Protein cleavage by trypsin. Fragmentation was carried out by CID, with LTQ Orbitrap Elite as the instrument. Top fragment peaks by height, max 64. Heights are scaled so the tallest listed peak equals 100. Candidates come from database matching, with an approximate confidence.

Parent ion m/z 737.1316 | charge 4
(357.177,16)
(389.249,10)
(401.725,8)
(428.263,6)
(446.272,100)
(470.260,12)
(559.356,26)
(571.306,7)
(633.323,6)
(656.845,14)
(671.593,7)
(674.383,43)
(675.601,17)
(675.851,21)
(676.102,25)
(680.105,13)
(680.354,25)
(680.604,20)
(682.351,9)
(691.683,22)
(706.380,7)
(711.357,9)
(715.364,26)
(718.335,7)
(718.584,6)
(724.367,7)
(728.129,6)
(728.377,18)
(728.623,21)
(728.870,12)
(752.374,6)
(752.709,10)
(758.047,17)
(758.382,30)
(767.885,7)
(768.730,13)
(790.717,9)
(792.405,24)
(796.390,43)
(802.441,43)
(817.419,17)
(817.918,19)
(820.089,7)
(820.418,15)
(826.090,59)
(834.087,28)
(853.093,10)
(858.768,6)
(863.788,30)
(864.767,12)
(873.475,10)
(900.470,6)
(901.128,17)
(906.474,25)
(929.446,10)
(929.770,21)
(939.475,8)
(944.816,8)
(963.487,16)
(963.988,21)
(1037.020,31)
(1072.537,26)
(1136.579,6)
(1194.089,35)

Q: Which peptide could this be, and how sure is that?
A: LDQLTANSARLEVERDNFAQDLGTLR
Confidence: very strong, 99%

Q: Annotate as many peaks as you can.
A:
* 357.177 = b3
* 389.249 = y3
* 401.725 = y7++
* 428.263 = y4-H2O
* 446.272 = y4
* 470.260 = b4
* 559.356 = y5
* 571.306 = b5
* 656.845 = b12++
* 674.383 = y6
* 680.105 = y24++++
* 680.354 = y24++++ isotope
* 680.604 = y24++++ 2nd isotope
* 691.683 = b18+++
* 706.380 = b13++
* 715.364 = b19+++
* 758.047 = b20+++
* 758.382 = b20+++ isotope
* 767.885 = y13++
* 768.730 = y20+++
* 792.405 = y21+++
* 796.390 = b21+++
* 802.441 = y7
* 817.419 = y14++
* 817.918 = y14++ isotope
* 826.090 = y22+++
* 834.087 = b22+++
* 853.093 = b23+++
* 863.788 = y23+++
* 873.475 = y8
* 906.474 = b16++
* 944.816 = y25+++
* 963.487 = b17++
* 963.988 = b17++ isotope
* 1037.020 = b18++
* 1072.537 = b19++
* 1136.579 = b20++
* 1194.089 = b21++